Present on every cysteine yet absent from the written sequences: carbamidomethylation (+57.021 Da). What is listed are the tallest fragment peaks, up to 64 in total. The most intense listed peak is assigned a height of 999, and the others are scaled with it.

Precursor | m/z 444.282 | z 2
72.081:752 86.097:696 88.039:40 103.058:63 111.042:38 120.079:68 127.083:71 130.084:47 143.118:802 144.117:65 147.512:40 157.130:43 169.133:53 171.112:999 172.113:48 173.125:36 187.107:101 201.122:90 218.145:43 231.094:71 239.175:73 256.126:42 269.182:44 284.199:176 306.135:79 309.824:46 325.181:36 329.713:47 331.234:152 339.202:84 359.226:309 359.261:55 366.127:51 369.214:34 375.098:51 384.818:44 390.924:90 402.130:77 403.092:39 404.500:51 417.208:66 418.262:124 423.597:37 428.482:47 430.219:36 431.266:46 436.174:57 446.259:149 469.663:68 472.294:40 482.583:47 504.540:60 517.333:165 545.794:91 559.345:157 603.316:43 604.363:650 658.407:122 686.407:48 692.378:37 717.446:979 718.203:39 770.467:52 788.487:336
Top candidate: VAISVSLAK
Estimated probability: 0.99
Elemental formula: C40H74N10O12
Share of listed intensity explained: 70%
Neutral mass: 886.549 Da
Stretches of unproven order: L7-K9
Fragment matches: 72.081 -> imm V; 86.097 -> imm L/I; 130.084 -> y1-NH3; 143.118 -> a2; 171.112 -> b2; 187.107 -> internal-SV; 201.122 -> y2-NH3; 284.199 -> b3; 331.234 -> y3; 359.226 -> y7^2; 418.262 -> y4; 517.333 -> y5; 604.363 -> y6; 717.446 -> y7; 770.467 -> y8-H2O; 788.487 -> y8

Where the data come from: Taxonomy: Morus alba. Conditions of this sample: material: suspension culture cells; extract: total protein, phenol extraction, tryptic digest. The protease here was trypsin. The instrument in this experiment was 6550 iFunnel Q-TOF LC/MS; ions were fragmented by CID.